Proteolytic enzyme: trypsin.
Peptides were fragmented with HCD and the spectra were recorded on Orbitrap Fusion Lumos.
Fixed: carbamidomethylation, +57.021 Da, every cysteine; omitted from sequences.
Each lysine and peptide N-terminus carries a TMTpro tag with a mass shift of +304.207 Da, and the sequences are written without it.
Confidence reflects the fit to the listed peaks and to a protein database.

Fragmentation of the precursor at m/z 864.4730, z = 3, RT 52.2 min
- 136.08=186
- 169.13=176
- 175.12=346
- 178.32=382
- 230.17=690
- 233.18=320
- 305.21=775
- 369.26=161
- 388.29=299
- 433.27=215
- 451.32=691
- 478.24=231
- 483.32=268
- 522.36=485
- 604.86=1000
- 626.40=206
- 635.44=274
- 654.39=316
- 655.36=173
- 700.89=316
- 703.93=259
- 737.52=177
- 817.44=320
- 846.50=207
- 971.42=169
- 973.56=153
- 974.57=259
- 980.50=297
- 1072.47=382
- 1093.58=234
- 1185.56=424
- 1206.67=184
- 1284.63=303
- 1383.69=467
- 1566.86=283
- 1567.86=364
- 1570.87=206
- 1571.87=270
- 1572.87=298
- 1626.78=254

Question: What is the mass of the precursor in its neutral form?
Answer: Result 2590.397 Da; calc: (m/z − 1.00728) × 3.

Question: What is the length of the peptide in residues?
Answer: 17 residues in total.

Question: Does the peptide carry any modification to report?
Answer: Nope.

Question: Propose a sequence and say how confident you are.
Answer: KIDQDVVITNSYETAMR
Probability correct: 0.99
Other candidates: none close

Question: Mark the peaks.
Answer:
  136.08 Imm-Y
  175.12 y1
  305.21 whole tag
  369.26 b1^2
  478.24 y4
  483.32 b3^2
  604.86 b5^2
  654.39 b6^2
  703.93 b7^2
  737.52 b1
  971.42 y8
  1072.47 y9
  1185.56 y10
  1284.63 y11
  1383.69 y12
  1626.78 y14